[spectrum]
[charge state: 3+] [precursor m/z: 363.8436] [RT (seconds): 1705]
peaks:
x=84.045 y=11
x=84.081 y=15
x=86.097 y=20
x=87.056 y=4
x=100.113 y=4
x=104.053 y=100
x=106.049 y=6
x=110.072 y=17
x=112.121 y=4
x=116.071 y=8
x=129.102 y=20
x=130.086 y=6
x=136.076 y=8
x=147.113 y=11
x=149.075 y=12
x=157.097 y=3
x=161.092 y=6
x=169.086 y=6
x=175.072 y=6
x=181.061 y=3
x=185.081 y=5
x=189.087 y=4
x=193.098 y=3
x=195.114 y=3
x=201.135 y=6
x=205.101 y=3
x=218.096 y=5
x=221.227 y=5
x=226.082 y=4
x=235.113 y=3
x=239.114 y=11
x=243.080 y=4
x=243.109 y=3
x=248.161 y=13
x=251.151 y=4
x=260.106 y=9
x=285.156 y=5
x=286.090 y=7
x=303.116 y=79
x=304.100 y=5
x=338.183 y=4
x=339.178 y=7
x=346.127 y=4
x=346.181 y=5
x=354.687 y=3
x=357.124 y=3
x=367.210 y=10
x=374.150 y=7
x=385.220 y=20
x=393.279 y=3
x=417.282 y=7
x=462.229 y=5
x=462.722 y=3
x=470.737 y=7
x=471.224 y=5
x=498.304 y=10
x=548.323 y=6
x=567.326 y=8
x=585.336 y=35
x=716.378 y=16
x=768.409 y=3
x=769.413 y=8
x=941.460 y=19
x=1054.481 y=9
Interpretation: MQNMSIHTK
Certainty: near certain, 99%
PTMs: none
Backbone bonds with an ion: 7 of 8
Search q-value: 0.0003
Source protein: Keratin, type II cytoskeletal 8 (KRT8, P05787)
Precursor neutral mass: 1088.509 Da
Order taken from the database: M1-Q2
Fragment ions: 104.053 imm M; 585.336 y5; 86.097 imm L/I; 385.220 y3; 129.102 y1-H2O; 941.460 y8-NH3; 110.072 imm H; 716.378 y6; 84.081 imm K-NH3; 248.161 y2; 239.114 HT internal; 147.113 y1; 84.045 imm Q-NH3; 367.210 y3-H2O; 498.304 y4; 260.106 b2; 116.071 y2-NH3 2+; 567.326 y5-H2O; 374.150 b3; 470.737 y8-H2O 2+; 130.086 y1-NH3; 87.056 imm N; 243.080 b2-NH3; 338.183 SIH internal; 251.151 IH internal; 357.124 b3-NH3; 243.109 QN internal

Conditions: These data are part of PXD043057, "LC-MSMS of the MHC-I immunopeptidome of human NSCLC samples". The sample was prepared from Homo sapiens. Enzyme field: none; sample not digested. The spectra were recorded on orbitrap.